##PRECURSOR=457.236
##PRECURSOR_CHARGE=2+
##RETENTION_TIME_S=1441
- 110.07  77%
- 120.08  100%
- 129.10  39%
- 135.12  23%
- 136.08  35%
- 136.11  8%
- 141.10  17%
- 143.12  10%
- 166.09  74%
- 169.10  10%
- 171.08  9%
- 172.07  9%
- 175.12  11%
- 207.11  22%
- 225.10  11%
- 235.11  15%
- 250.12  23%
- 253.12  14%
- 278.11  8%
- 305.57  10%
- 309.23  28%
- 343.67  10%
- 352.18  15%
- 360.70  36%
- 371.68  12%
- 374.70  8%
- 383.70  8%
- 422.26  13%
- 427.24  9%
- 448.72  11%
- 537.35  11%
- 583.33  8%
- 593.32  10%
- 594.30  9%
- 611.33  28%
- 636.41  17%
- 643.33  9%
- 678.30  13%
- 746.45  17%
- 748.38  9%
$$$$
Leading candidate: NGVRPSHF
Confidence in the match: confident
Modified residues: none | Bonds covered: 5 of 7 | Protein: Small ribosomal subunit protein eS19 (Rps19, Q9CZX8) | Location: 85-92 | Observed mass: 912.457 Da | Residues whose order the peaks leave open: N1-G2, P5-S6
Matched peaks: {"y1": 166.09, "y5": 643.33, "b2": 172.07, "b4": 427.24, "b6": 611.33, "b7": 748.38, "b7^2+": 374.70, "b6-H2O": 593.32, "b6-NH3": 594.30, "a6": 583.33, "prec-NH3^2+": 448.72, "int SH": 225.10, "H immonium": 110.07, "F immonium": 120.08}

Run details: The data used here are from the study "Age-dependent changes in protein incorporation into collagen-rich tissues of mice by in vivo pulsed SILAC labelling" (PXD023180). The sample analysed here came from Mus musculus. Sample details: treatment: pulsed SILAC heavy lysine diet. Proteins were digested with trypsin. Frag. method: HCD.